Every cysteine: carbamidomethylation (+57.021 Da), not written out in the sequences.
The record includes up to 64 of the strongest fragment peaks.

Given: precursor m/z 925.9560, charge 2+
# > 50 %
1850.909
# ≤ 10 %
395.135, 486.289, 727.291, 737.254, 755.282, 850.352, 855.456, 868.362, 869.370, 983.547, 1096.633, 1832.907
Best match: SFCSCLIKPGAGSPELK
Reliability: 0.90
Error: -5.0 ppm | Bonds covered: 5 of 16 | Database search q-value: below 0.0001 | Precursor neutral mass: 1849.897 Da | Residues whose order the peaks leave open: S1-C3, S4-L6, P9-S13, P14-K17
Fragment annotation:
| m/z | ion |
|---|---|
| 395.135 | b3 |
| 486.289 | y4 |
| 727.291 | a6 |
| 755.282 | b6 |
| 850.352 | b7-H2O |
| 855.456 | y9 |
| 868.362 | b7 |
| 983.547 | y10 |
| 1096.633 | y11 |
| 1850.909 | precursor |

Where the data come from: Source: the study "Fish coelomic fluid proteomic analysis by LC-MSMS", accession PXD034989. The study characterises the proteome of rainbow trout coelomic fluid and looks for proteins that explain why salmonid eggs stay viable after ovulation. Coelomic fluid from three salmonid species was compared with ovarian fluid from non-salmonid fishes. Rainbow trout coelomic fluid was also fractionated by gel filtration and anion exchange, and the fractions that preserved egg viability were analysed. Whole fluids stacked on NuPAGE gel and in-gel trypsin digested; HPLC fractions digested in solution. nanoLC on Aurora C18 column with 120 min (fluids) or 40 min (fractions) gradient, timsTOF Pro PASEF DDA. Digestion enzyme: trypsin. Acquired on timsTOF Pro.